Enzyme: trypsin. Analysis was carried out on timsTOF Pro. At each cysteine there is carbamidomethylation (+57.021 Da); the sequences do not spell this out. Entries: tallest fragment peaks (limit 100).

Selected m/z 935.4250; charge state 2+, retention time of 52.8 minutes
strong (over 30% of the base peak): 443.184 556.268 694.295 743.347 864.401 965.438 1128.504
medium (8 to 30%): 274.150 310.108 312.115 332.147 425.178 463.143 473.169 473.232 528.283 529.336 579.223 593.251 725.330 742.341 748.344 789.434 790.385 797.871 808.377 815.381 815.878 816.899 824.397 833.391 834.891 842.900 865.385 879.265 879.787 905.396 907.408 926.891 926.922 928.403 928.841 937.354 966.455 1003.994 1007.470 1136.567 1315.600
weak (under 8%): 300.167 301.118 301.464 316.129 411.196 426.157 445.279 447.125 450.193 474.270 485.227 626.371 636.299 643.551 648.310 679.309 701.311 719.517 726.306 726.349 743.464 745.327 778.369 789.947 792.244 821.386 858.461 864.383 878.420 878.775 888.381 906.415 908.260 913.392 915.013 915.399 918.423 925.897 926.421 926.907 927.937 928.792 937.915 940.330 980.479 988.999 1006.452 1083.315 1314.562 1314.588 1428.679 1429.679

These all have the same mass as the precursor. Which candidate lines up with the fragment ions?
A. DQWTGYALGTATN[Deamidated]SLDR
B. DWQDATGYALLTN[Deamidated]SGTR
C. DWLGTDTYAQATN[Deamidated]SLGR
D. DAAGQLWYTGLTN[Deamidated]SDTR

Option D, DAAGQLWYTGLTN[Deamidated]SDTR. Series b and y, matched ions: 1 for A, 2 for B, 0 for C and 11 for D.

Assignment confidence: 90%
Assigned peaks:
- 300.167: internal LW
- 425.178: b5-H2O
- 426.157: b5-NH3
- 443.184: b5
- 556.268: b6
- 593.251: y5
- 694.295: y6
- 725.330: b7-NH3
- 742.341: b7
- 778.369: y13++
- 797.871: y14-H2O++
- 833.391: y15-H2O++
- 864.401: y8
- 888.381: b8-NH3
- 905.396: b8
- 926.421: precursor-H2O++
- 926.922: precursor-NH3++
- 965.438: y9
- 1006.452: b9
- 1128.504: y10
- 1314.588: y11